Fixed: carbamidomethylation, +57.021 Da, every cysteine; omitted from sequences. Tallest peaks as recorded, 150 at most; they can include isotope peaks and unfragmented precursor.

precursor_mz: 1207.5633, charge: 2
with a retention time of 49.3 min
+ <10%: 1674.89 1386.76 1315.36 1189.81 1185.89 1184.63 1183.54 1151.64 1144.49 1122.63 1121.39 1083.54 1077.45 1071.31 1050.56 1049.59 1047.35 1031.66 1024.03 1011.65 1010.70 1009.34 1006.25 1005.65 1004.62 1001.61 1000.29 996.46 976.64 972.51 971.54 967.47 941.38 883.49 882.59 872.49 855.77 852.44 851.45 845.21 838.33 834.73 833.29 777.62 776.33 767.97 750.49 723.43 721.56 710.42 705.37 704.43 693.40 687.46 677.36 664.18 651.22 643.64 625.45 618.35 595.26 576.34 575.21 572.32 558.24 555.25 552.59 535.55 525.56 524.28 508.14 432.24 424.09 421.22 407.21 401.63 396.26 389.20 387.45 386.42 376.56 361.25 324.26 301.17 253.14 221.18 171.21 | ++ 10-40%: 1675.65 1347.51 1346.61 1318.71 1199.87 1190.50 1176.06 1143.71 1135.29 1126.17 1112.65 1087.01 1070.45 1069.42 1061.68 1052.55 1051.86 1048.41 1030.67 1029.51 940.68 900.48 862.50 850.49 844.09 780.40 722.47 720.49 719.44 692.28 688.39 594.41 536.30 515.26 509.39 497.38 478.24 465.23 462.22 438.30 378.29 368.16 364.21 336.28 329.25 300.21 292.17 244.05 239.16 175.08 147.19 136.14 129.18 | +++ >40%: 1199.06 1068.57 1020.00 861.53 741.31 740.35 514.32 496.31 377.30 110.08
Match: ENYQGIRPAPGYPACPEHTEK [firm, 99%]
Modifications: only the fixed ones; Molecular formula: C105H156N30O34S; Monoisotopic mass: 2413.1121 Da; Explained intensity: 44%; Cleavages seen: 14 of 20
Fragment assignments:
* 110.08 = imm(H)
* 129.18 = y1-H2O
* 136.14 = imm(Y)
* 147.19 = y1
* 244.05 = b2
* 377.30 = y3
* 378.29 = y3+i
* 389.20 = b3-H2O
* 407.21 = b3
* 496.31 = y4-H2O
* 497.38 = y4-H2O+i
* 514.32 = y4
* 515.26 = y4+i
* 575.21 = b5-NH3
* 677.36 = a6
* 687.46 = b6-H2O
* 688.39 = b6-NH3
* 705.37 = b6
* 722.47 = y6-H2O or b13²⁺
* 740.35 = y6
* 741.31 = y6+i
* 777.62 = y14²⁺
* 861.53 = b7
* 862.50 = b7+i
* 883.49 = y7-NH3
* 900.48 = y7
* 940.68 = y17²⁺ or b8-H2O
* 941.38 = b8-NH3
* 971.54 = y8
* 1001.61 = a9
* 1004.62 = y18²⁺
* 1011.65 = b9-H2O
* 1029.51 = b9
* 1030.67 = b9+i
* 1050.56 = y9-H2O
* 1068.57 = y9
* 1069.42 = y9+i
* 1070.45 = b19²⁺
* 1183.54 = b11
* 1346.61 = b12
* 1674.89 = b15

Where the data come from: Recorded for this sample: organism: Salmonella enterica serovar Typhimurium; material: cells; medium: M9CA medium with glucose. Proteins were digested with trypsin. The instrument in this experiment was Orbitrap Fusion Lumos. Fragment m/z values are accurate only to about 0.5.